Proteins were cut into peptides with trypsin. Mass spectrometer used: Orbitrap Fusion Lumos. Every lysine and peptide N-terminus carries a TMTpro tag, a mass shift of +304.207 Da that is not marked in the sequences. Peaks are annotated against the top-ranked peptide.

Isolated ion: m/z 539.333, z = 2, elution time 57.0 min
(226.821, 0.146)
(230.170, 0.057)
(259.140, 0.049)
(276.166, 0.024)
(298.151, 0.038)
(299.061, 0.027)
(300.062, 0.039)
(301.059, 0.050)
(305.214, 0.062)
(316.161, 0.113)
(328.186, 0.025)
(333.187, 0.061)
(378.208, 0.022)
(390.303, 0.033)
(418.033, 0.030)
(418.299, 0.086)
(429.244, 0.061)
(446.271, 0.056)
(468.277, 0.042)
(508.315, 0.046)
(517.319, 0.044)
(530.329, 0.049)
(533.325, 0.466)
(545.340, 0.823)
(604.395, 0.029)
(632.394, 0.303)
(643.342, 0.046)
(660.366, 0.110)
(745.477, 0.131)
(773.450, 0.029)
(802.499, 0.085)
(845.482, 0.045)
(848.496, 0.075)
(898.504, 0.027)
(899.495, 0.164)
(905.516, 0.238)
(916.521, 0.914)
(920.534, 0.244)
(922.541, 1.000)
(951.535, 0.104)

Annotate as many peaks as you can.
mz,ion
259.140,y_2-NH3
276.166,y_2
305.214,whole tag
316.161,y_3-NH3
328.186,int DVI
333.187,y_3
390.303,a_1
418.299,b_1
429.244,y_4-NH3
446.271,y_4
530.329,parent-H2O²⁺
533.325,b_2
545.340,y_5
604.395,a_3
632.394,b_3
643.342,y_6-NH3
660.366,y_6
745.477,b_4
802.499,b_5

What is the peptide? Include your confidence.
IDVIGTR
Confidence: 99%
Lower-ranked matches: n/a

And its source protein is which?
UDP-glucose 4-epimerase (capE, Q6MME2), residues 252 to 258.